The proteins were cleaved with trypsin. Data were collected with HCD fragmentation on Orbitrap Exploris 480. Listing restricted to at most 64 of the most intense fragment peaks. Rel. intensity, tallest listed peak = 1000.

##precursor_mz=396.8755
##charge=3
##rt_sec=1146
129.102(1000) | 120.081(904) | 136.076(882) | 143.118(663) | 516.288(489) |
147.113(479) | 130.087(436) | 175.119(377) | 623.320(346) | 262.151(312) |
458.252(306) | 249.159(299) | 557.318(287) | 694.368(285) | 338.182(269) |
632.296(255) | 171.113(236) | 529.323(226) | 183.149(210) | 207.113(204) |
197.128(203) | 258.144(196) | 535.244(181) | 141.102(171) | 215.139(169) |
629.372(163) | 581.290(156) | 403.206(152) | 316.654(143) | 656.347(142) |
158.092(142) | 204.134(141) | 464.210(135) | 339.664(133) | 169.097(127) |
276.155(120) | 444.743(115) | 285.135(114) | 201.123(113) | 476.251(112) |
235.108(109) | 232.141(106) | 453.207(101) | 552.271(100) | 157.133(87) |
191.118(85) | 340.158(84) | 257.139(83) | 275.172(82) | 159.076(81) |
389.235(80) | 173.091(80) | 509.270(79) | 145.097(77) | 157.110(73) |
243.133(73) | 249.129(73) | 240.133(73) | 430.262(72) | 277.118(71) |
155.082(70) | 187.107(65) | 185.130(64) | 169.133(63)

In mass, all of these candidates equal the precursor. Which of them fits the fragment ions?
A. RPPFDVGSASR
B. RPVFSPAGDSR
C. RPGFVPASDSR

C, which is RPGFVPASDSR. Matches (b and y ions) = 2 for A, 2 for B and 8 for C.

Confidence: 99%
Fragment ions:
- 120.08: imm. F
- 157.11: y1-H2O
- 158.09: y1-NH3
- 175.12: y1
- 262.15: y2
- 316.65: y6++
- 458.25: b4
- 464.21: y4
- 529.32: a5
- 535.24: y5
- 557.32: b5
- 632.30: y6